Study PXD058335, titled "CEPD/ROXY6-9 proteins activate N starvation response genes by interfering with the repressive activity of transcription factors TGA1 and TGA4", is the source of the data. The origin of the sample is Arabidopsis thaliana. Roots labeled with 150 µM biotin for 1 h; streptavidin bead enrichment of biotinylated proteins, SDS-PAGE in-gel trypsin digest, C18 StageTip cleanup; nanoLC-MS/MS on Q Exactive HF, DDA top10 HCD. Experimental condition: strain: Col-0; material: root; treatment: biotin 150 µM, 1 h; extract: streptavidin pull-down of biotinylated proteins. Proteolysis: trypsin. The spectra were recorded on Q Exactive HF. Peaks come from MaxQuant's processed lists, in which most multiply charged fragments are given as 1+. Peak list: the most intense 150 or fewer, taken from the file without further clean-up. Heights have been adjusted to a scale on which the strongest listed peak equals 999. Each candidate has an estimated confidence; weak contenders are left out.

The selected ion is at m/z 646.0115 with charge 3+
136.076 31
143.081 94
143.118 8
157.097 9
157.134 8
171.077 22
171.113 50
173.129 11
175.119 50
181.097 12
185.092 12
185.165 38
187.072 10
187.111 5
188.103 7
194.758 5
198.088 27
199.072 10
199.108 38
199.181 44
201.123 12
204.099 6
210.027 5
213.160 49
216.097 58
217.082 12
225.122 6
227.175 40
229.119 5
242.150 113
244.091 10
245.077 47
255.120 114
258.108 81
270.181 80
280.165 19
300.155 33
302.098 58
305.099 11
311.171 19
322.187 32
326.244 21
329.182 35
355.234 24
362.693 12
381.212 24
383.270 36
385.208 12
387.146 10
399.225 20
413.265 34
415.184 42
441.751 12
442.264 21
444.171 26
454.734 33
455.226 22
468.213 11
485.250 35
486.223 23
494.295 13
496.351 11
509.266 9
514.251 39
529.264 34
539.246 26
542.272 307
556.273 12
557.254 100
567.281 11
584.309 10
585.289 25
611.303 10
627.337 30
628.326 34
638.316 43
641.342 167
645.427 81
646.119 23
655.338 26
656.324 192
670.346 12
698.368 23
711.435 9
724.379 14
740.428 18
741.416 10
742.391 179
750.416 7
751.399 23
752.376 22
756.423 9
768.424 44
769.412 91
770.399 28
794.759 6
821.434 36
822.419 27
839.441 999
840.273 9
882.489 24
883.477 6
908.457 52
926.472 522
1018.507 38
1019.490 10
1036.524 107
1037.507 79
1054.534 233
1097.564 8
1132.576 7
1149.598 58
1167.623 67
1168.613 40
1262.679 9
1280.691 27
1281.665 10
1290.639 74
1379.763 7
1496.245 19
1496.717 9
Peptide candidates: {"AADQ(deam)GLVILQSPTVGYFR": "98%"}
Modified residues: deamidation on Q4
Chemical formula: C88H138N22O27
Error: +1.3 ppm
Intensity explained: 82%
Bond coverage: 16 of 17
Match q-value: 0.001
Measured neutral mass: 1935.013 Da
Stretches of unproven order: none
Assignments: 839.44 is y7; 926.47 is y8; 542.27 is y4; 1054.53 is y9; 656.32 is b7; 742.39 is y6; 641.34 is y5; 242.15 is int LQ; 1036.52 is y9-H2O; 557.25 is b6; 143.08 is b2; 769.41 is b8; 258.11 is b3; 270.18 is int GLV; 1037.51 is y9-NH3; 1167.62 is y10; 302.10 is int DQ(deam)G; 216.10 is int QS; 1149.60 is y10-H2O; 908.46 is y8-H2O; 175.12 is y1; 171.11 is int GL; 213.16 is int LV; 245.08 is int DQ(deam); 199.18 is int IL-CO; 638.32 is b7-H2O; 415.18 is int DQ(deam)GL; 227.18 is int IL; 199.11 is int PT; 185.17 is int LV-CO; 821.43 is y7-H2O; 329.18 is int LQS; 485.25 is y3; 529.26 is a6; 628.33 is a7; 300.16 is int Q(deam)GL; 454.73 is y8-H2O^2+; 322.19 is y2; 136.08 is imm Y; 1280.69 is y11; 198.09 is int QS-H2O; 822.42 is y7-NH3; 444.17 is b5; 539.25 is b6-H2O; 355.23 is int ILQ; 882.49 is b9; 751.40 is b8-H2O; 455.23 is y8-NH3^2+; 752.38 is b8-NH3; 326.24 is int LVI; 442.26 is int ILQS; 399.23 is int Q(deam)GLV; 311.17 is int LQS-H2O; 724.38 is y6-H2O; 181.10 is int PT-H2O; 362.69 is y6-H2O^2+; 201.12 is int TV; 385.21 is int SPTV; 217.08 is int DQ(deam)-CO; 185.09 is int SP; 173.13 is int TV-CO; 584.31 is y10^2+; 387.15 is b4; 187.07 is int AD; 741.42 is a8; 1262.68 is y11-H2O; 157.10 is int VG; 143.12 is int GL-CO; 188.10 is int QS-CO; 1379.76 is y12